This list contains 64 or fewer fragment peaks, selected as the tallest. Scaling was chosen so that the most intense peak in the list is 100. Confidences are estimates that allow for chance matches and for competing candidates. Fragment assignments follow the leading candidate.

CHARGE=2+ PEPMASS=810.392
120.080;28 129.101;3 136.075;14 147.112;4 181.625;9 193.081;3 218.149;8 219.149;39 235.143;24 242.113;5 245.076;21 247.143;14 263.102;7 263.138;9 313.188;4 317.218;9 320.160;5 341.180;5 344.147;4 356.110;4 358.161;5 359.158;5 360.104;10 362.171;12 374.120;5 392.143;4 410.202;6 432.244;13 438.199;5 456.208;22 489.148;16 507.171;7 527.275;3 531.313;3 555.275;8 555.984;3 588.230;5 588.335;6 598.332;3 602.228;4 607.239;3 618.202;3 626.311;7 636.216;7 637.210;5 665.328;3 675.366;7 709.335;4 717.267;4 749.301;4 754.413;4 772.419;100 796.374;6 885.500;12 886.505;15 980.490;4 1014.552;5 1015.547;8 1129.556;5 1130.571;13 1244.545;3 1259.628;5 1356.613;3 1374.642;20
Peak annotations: y8 (772.419); a2 (219.149); F immonium (120.080); internal PSGVD (456.208); internal DE (245.076); internal DEDE (489.148); b2 (247.143); y4 (432.244); y9 (885.500); b3 (362.171); internal DED (360.104); y3 (317.218); y2 (218.149); internal PSGVDV (555.275); y7 (675.366); internal FD (263.102); internal FDED (507.171); y6 (588.335); internal DEI (358.161); y10 (1014.552); internal EDE (374.120); internal PSGV (341.180); b5-H2O (588.230); internal PSG (242.113); internal SGVD (359.158); y8-H2O (754.413); internal EDE-H2O (356.110); internal FDE (392.143); b6-H2O (717.267); y1 (147.112); y5 (531.313); y13-NH3 (1356.613); y1-H2O (129.101)
Proposed peptide: VFDEDEIPSGVDVAK
How sure: near certain
Modifications: none | Chemical formula: C71H110N16O27 | Monoisotopic mass: 1618.7726 Da | Explained intensity: 66% | Bonds covered: 12 of 14 | Termini: one end was not made by the enzyme | Order not fixed by the main ion series: V1-F2, E4-D5

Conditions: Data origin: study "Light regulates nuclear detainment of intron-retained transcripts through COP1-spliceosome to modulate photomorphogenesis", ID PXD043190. Sample source (organism): Arabidopsis thaliana. Conditions of this sample: genotype: DCS2 overexpression (YFP tag); treatment: immunoprecipitation bait DCS2 (YFP tag). Peptides were generated by digestion with trypsin. Spectra were recorded on Orbitrap Fusion using HCD fragmentation.